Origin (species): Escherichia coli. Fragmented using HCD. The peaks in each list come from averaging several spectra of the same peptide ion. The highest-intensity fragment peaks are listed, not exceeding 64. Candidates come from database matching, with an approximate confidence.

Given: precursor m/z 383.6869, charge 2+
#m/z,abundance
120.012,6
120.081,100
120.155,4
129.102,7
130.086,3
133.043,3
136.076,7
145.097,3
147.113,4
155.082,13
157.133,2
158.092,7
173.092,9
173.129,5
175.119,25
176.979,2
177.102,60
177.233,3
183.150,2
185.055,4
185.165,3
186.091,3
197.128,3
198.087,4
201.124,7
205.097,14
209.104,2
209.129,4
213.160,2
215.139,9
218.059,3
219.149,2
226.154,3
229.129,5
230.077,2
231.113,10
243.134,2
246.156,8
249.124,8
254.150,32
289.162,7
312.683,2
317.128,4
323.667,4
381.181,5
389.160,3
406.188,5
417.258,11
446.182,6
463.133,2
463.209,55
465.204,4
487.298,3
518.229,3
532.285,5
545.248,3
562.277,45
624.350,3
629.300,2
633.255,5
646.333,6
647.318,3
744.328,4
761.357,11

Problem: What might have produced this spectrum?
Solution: GFVGC[Carbamidomethyl]AR - 0.99

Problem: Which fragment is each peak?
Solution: 120.08 [imm(F)], 177.10 [a2], 463.21 [y4], 562.28 [y5], 175.12 [y1], 205.10 [b2], 246.16 [y2], 158.09 [y1-NH3], 446.18 [y4-NH3], 406.19 [y3], 229.13 [y2-NH3], 317.13 [VGC[Carbamidomethyl] internal], 389.16 [y3-NH3], 218.06 [GC[Carbamidomethyl] internal], 545.25 [y5-NH3], 133.04 [imm(C(cam))]

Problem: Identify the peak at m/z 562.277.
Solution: The peak at m/z 562.277 is y5: the last 5 residues (VGCAR), charge 1+.

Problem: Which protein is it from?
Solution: Putative oxidoreductase YceM (yceM, P75931), residues 265 to 271.